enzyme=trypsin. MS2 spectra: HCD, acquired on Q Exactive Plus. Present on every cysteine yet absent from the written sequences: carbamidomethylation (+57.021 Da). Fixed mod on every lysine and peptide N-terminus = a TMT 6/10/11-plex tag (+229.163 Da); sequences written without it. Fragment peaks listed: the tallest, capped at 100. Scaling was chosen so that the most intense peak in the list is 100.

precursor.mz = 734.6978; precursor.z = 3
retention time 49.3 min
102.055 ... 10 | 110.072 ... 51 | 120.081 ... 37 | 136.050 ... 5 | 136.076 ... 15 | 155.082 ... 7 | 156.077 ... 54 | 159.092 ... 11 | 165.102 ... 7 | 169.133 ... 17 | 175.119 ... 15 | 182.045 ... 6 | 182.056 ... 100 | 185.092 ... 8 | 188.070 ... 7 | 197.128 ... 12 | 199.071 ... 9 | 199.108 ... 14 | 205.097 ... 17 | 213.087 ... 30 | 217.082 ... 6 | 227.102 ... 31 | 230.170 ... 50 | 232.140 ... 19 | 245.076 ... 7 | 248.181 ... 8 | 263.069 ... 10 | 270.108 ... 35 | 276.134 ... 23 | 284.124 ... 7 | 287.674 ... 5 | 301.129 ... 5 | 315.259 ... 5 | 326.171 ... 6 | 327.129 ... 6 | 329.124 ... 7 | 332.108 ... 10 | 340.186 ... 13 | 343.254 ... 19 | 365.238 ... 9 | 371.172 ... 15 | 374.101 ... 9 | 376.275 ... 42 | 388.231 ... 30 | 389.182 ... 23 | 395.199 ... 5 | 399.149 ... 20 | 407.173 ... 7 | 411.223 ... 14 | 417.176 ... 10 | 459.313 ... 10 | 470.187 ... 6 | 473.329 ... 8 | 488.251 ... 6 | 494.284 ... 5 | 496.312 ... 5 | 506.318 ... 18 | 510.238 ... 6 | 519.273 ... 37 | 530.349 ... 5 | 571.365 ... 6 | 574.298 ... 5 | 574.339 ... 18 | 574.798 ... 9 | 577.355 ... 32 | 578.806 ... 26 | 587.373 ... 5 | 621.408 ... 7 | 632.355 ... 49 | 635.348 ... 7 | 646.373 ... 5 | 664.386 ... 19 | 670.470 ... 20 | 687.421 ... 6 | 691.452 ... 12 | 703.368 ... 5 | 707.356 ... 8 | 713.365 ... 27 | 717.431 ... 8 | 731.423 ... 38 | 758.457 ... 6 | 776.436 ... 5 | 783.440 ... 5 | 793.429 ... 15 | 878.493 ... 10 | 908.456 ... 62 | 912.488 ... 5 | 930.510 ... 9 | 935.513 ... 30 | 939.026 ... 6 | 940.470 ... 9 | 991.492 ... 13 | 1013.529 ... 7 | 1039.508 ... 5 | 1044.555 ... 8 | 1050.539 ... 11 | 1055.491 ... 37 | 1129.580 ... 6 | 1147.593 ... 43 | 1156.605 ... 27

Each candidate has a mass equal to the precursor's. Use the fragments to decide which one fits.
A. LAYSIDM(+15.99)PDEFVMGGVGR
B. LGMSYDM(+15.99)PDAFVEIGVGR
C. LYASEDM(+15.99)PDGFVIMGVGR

Answer C: LYASEDM(+15.99)PDGFVIMGVGR.

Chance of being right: 0.99
Fragment matches: 908.456 b6, 230.170 tag ion, 632.355 y6, 1147.593 y11, 731.423 y7, 120.081 immonium F, 519.273 y5, 1055.491 b7, 270.108 internal PDG, 577.355 b3, 388.231 y4, 935.513 y9, 713.365 parent-CH4SO+++, 343.254 b1, 232.140 y2, 664.386 b4, 506.318 b2, 793.429 b5, 175.119 y1, 136.076 immonium Y, 991.492 b7-CH4SO, 1050.539 y10, 332.108 internal SED, 102.055 immonium E, 417.176 internal PDGF, 878.493 y8, 1129.580 y11-H2O, 574.298 y11++, 315.259 a1, 646.373 b4-H2O